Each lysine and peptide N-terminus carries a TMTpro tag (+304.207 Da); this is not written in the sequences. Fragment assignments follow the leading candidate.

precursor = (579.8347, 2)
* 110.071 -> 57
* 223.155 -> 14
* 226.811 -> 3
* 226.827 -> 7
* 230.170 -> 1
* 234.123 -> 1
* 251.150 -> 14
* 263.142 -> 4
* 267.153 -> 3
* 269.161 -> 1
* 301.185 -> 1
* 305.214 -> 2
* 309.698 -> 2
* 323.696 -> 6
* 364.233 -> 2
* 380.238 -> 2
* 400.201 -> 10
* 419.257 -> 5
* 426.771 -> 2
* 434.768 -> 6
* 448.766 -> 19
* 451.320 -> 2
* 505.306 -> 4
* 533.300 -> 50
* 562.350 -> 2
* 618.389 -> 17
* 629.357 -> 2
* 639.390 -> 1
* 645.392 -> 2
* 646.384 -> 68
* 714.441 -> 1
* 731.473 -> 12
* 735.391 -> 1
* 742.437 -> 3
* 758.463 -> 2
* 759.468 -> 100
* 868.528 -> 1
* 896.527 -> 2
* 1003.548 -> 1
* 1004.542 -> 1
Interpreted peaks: 263.142 is y2 +IM, 400.201 is y3 +H, 419.257 is b1 +N, 533.300 is b2 +N, 646.384 is b3 +L, 759.468 is b4 +L, 896.527 is b5 +H, 448.766 is b5²⁺, 505.306 is b6²⁺ +I, 629.357 is b3-NH3, 742.437 is b4-NH3, 618.389 is a3, 731.473 is a4, 868.528 is a5, 223.155 is int LH-CO, 251.150 is int LH, 364.233 is int LLH, 110.071 is imm. H, 305.214 is tag ion
Putative IDs: {"NNLLHIM": 0.99}
Elemental formula: C45[13C]7H88N12[15N]2O13S
Bonds covered: 6 of 6
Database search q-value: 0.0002
Species: Bdellovibrio bacteriovorus
Neutral mass: 1157.655 Da

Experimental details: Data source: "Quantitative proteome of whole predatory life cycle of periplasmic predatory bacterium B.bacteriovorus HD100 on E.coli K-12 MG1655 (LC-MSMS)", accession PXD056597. Biological source: Bdellovibrio bacteriovorus HD100. The sample: strain: HD100 and K-12 MG1655; material: cell pellet; genotype: wild type; medium: Ca/HEPES buffer. Proteolysis: trypsin. The instrument was Orbitrap Fusion Lumos.